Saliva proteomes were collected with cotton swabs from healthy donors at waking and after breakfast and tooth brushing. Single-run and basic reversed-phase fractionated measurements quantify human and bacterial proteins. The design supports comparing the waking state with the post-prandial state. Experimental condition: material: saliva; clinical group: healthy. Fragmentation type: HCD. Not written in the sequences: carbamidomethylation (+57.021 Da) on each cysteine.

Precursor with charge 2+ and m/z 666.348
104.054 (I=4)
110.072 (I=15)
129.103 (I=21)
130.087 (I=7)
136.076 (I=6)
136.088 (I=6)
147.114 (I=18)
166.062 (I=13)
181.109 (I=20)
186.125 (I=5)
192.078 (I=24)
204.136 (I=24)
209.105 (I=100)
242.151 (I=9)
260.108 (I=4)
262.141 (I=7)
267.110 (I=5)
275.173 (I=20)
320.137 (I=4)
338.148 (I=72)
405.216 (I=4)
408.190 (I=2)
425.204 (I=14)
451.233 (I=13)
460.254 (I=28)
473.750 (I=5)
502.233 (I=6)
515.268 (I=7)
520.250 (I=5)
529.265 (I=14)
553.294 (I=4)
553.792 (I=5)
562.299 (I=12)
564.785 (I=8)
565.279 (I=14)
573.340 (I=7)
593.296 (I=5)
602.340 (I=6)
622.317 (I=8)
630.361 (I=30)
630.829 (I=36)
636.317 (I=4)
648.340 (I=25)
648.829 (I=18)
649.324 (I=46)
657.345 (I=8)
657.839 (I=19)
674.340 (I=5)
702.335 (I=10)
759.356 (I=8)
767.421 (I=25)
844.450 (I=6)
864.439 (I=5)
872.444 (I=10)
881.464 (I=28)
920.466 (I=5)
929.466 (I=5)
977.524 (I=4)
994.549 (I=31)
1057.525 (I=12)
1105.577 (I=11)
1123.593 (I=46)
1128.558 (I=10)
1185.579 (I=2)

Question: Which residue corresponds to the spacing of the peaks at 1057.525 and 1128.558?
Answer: Observed 71.033, residue mass 71.037, matched to alanine (A).

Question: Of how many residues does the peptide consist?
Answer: A total of 13 residues.

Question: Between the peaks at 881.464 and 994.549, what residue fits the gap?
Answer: Difference 113.085, in line with leucine or isoleucine (L/I) (residue mass 113.084).

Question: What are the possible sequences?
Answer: AHEINHGIGQAGK
Conf.: 0.99

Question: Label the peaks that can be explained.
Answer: 147.114: y1, 204.136: y2, 275.173: y3, 460.254: y5, 573.340: y6, 630.361: y7, 767.421: y8, 881.464: y9, 994.549: y10, 1123.593: y11, 562.299: y11²⁺, 630.829: y12²⁺, 209.105: b2, 338.148: b3, 451.233: b4, 565.279: b5, 702.335: b6, 759.356: b7, 872.444: b8, 929.466: b9, 1057.525: b10, 529.265: b10²⁺, 1128.558: b11, 564.785: b11²⁺, 1185.579: b12, 593.296: b12²⁺, 129.103: y1-H2O, 130.087: y1-NH3, 186.125: y2-H2O, 864.439: y9-NH3, 977.524: y10-NH3, 1105.577: y11-H2O, 553.294: y11-H2O²⁺, 553.792: y11-NH3²⁺, 622.317: y12-NH3²⁺, 320.137: b3-H2O, 181.109: a2, 674.340: a6, 844.450: a8, 657.345: parent-H2O²⁺, 657.839: parent-NH3²⁺, 267.110: internal-HE, 110.072: imm H